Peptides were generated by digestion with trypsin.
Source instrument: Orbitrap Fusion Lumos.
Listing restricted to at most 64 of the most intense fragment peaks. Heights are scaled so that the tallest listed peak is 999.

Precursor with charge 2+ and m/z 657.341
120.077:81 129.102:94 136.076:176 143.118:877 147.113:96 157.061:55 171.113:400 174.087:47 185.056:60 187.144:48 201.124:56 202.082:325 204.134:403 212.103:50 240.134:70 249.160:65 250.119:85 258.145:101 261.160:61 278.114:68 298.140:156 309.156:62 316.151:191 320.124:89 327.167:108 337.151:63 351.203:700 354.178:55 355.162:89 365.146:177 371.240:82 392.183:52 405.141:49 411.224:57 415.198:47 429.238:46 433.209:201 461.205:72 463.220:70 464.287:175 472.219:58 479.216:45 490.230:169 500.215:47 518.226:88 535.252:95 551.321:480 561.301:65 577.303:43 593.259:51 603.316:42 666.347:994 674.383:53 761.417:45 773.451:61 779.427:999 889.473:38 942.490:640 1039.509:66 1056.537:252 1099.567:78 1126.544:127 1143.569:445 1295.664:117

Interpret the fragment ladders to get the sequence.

The precursor m/z of 657.341 at charge 2+ translates to a neutral mass of 1312.667 Da.

Reading from the C-terminal end, the y series starts at water plus a proton (19.018):
y1 147.113: +128.095 = K
y2 204.134: +57.021 = G
y3 351.203: +147.069 = F
y4 464.287: +113.084 = L/I
y5 551.321: +87.034 = S
y6 666.347: +115.026 = D
y7 779.427: +113.080 = L/I
y8 942.490: +163.063 = Y
y9 1056.537: +114.047 = N
y10 1143.569: +87.032 = S
What is left from the last y ion to MH+: 170.11 = possibly A + V, or G + L/I (order not shown)

The b ladder begins at 1.007 (a proton) and is read from the N-terminus:
b2 171.113: +170.106 = possibly A + V, or G + L/I (order not shown)
b3 258.145: +87.032 = S
b5 535.252: +277.107 = possibly N + Y (order not shown)

These singly charged ions give only part of the sequence: [170.106]SNYLDSLFGK. Leu and Ile weigh the same, so both are written L.

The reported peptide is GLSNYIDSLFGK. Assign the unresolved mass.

The gap of 170.106 is GL, calculated 170.106.
Whole peptide: calculated 1312.666 Da, measured 1312.667.

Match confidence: almost certain
Explained peaks:
- y1, 147.11
- y2, 204.13
- y3, 351.20
- y4, 464.29
- y5, 551.32
- y6, 666.35
- y7, 779.43
- y8, 942.49
- y9, 1056.54
- y10, 1143.57
- b2, 171.11
- b3, 258.15
- b5, 535.25
- y1-H2O, 129.10
- y7-H2O, 761.42
- y9-NH3, 1039.51
- y10-NH3, 1126.54
- b3-H2O, 240.13
- b4-H2O, 354.18
- b4-NH3, 355.16
- b5-NH3, 518.23
- a2, 143.12
- internal SN-CO, 174.09
- internal LS, 201.12
- internal SN, 202.08
- internal NY-CO, 250.12
- internal LF, 261.16
- internal NY, 278.11
- internal IDS-H2O, 298.14
- internal IDS, 316.15
- internal SNY, 365.15
- internal YID, 392.18
- internal IDSL, 429.24
- internal DSLF, 463.22
- internal YIDS, 479.22
- immonium Y, 136.08